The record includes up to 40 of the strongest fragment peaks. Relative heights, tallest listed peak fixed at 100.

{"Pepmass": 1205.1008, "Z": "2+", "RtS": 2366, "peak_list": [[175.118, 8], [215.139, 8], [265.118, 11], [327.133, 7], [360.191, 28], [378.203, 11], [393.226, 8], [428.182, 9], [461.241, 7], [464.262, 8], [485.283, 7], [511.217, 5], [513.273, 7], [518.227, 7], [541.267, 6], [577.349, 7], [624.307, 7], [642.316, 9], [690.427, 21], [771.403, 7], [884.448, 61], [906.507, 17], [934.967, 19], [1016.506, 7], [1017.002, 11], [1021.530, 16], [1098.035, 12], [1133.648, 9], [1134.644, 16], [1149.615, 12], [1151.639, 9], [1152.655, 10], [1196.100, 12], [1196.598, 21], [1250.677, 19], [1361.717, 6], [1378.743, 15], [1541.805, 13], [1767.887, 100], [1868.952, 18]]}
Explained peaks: y1+ = 175.12, b2+ = 215.14, int. TY = 265.12, int. YY = 327.13, b3-H2O+ = 360.19, b3+ = 378.20, y3+ = 393.23, int. TYY = 428.18, y4+ = 464.26, a4+ = 513.27, int. PEYQ = 518.23, b4+ = 541.27, y5+ = 577.35, b5-H2O+ = 624.31, b5+ = 642.32, y6+ = 690.43, y13++ = 771.40, y15++ = 884.45, y8+ = 906.51, y16++ = 934.97, y17++ = 1016.51, y17++ M+1 = 1017.00, y9+ = 1021.53, y18++ = 1098.04, y10+ = 1149.62, precursor-H2O++ = 1196.10, precursor-NH3++ = 1196.60, y11+ = 1250.68, y12-NH3+ = 1361.72, y12+ = 1378.74, y13+ = 1541.81, y15+ = 1767.89, y16+ = 1868.95
Match: LTYYTPEYQTKDTDILAAFR 99%
Modifications: none | Theoretical neutral mass: 2408.1900 Da | Mass error: -1.2 ppm | Matched intensity: 89% | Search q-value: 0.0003 | Observed mass: 2408.187 Da

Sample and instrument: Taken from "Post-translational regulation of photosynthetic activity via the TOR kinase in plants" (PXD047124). Sample source (organism): Nicotiana benthamiana. The protein sample was treated with trypsin for digestion. The peptide ions were fragmented by HCD; the mass spectrometer was Q Exactive.